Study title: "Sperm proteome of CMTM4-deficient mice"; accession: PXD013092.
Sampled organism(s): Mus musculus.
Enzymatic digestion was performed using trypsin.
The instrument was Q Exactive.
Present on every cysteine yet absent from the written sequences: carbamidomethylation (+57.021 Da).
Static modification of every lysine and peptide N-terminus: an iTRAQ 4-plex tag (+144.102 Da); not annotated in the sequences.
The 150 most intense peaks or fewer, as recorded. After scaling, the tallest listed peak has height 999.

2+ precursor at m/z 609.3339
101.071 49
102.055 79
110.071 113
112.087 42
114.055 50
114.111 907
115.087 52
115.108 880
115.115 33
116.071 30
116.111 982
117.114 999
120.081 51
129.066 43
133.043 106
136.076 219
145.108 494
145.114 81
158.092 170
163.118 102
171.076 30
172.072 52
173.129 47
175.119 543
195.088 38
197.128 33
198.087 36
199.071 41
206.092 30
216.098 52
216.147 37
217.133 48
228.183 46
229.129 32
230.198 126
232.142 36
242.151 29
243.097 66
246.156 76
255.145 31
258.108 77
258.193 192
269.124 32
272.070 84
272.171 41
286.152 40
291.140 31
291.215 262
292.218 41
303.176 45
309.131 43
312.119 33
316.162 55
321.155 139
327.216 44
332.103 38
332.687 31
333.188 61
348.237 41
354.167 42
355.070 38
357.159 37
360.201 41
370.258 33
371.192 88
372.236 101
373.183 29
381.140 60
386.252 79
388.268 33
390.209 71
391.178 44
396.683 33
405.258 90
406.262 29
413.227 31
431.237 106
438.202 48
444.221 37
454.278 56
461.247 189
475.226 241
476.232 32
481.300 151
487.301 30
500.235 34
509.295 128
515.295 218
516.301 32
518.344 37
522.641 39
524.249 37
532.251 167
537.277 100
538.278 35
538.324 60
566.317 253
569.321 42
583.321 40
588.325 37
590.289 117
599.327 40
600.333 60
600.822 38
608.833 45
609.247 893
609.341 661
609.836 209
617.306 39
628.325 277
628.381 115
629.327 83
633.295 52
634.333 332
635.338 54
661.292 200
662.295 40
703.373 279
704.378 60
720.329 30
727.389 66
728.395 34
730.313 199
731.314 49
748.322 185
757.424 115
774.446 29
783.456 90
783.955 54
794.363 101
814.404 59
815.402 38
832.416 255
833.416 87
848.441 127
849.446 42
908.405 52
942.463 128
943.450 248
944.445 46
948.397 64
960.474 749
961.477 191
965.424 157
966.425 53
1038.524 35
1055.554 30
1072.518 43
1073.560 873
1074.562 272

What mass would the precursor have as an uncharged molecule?
1216.653 Da, found by subtracting 1.00728 from the m/z and multiplying the difference by 2.

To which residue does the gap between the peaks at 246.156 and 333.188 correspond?
The spacing comes out at 87.032. That corresponds to serine (S), residue mass 87.032.

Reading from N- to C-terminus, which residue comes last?
That is arginine (R).

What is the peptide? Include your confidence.
IQELEQSAR
Confidence: 0.99
Alternatives: none found

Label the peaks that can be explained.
{"175.12": "y1", "246.16": "y2", "333.19": "y3", "461.25": "y4", "590.29": "y5", "703.37": "y6", "832.42": "y7", "960.47": "y8", "258.19": "b1", "386.25": "b2", "515.30": "b3", "628.38": "b4", "757.42": "b5", "158.09": "y1-NH3", "229.13": "y2-NH3", "316.16": "y3-NH3", "444.22": "y4-NH3", "814.40": "y7-H2O", "942.46": "y8-H2O", "943.45": "y8-NH3", "230.20": "a1", "487.30": "a3", "600.33": "parent-H2O++", "600.82": "parent-NH3++", "371.19": "int. QEL", "500.24": "int. QELE", "101.07": "imm Q", "102.06": "imm E", "112.09": "imm R-NH3", "145.11": "intact tag", "114.11": "reporter", "115.11": "reporter", "115.12": "reporter", "116.11": "reporter", "117.11": "reporter", "516.30": "b3 M+1", "704.38": "y6 M+1", "815.40": "y7-H2O M+1", "833.42": "y7 M+1", "944.45": "y8-NH3 M+1", "961.48": "y8 M+1"}

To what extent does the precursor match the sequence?
m/z calculated: 609.3340. Resulting error: -0.1 ppm.

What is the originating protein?
Vesicle transport protein SEC20 (Bnip1, Q6QD59), residues 58 to 66.